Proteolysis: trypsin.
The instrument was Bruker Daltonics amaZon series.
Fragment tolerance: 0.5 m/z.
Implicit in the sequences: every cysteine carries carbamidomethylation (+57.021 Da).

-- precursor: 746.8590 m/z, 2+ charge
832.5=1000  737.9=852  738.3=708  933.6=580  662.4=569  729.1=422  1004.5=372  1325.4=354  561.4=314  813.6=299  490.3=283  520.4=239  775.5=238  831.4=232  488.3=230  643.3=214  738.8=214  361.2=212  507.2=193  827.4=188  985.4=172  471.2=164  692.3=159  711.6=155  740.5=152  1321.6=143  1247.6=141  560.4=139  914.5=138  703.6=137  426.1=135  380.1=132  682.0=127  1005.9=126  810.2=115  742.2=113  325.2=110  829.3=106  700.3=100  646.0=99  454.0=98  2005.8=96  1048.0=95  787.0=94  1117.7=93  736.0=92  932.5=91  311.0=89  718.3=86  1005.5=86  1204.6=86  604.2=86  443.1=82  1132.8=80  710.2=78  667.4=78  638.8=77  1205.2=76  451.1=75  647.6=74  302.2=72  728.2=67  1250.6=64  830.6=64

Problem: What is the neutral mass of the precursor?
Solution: 1491.703 Da, from (m/z − 1.00728) × 2.

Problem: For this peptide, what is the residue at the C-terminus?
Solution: Lysine [K].

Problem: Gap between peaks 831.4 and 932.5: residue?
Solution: A difference of 101.1 is observed; it matches threonine (T), residue mass 101.0.

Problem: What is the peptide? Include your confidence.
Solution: AGCSLATGITAEDVK (99%)

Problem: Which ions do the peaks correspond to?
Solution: {"361.2": "y3", "490.3": "y4", "561.4": "y5", "662.4": "y6", "775.5": "y7", "832.5": "y8", "933.6": "y9", "1004.5": "y10", "1117.7": "y11", "1204.6": "y12", "711.6": "y14 2+", "560.4": "b6", "718.3": "b8", "831.4": "b9", "932.5": "b10", "1247.6": "b13", "471.2": "b5-H2O", "643.3": "b7-H2O", "700.3": "b8-H2O", "914.5": "b10-H2O", "985.4": "b11-H2O", "737.9": "precursor-H2O 2+", "1005.5": "y10 M+1"}

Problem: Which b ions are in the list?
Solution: b6, b8, b9, b10 and b13.